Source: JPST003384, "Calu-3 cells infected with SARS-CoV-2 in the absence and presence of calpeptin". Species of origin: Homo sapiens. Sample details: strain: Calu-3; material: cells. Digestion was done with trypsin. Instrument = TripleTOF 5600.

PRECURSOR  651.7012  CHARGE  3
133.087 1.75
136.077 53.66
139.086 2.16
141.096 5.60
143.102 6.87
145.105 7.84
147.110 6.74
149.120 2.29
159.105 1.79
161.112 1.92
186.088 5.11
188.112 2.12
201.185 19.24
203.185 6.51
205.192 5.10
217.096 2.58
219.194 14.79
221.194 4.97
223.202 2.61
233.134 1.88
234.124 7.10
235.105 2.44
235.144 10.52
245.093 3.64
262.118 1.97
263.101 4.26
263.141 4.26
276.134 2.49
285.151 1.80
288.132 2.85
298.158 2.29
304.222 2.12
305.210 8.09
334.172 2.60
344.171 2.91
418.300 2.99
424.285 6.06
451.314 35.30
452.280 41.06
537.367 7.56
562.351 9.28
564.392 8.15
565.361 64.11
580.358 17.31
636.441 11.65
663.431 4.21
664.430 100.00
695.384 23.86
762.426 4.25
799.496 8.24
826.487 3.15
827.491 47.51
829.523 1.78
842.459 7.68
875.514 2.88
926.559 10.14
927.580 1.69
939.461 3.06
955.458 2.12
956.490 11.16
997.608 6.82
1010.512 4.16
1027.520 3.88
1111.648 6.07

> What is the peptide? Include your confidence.
[iTRAQ8plex]-FLVYVANFDEK[iTRAQ8plex]
ID confidence: 99%

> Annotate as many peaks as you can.
136.077 [Imm-Y] | 234.124 [internal NF-CO] | 235.105 [internal FD-CO] | 262.118 [internal NF] | 263.101 [internal FD] | 305.210 [intact tag] | 334.172 [internal YVA] | 424.285 [a1] | 451.314 [y1] | 452.280 [b1] | 537.367 [a2] | 562.351 [y2-H2O] | 565.361 [b2] | 580.358 [y2] | 636.441 [a3] | 664.430 [b3] | 695.384 [y3] | 799.496 [a4] | 827.491 [b4] | 842.459 [y4] | 926.559 [b5] | 939.461 [y5-NH3] | 956.490 [y5] | 997.608 [b6] | 1010.512 [y6-NH3] | 1027.520 [y6] | 1111.648 [b7]

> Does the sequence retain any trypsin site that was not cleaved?
Count: 0.

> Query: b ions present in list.
b1, b2, b3, b4, b5, b6 and b7.

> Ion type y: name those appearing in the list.
y1, y2, y3, y4, y5 and y6.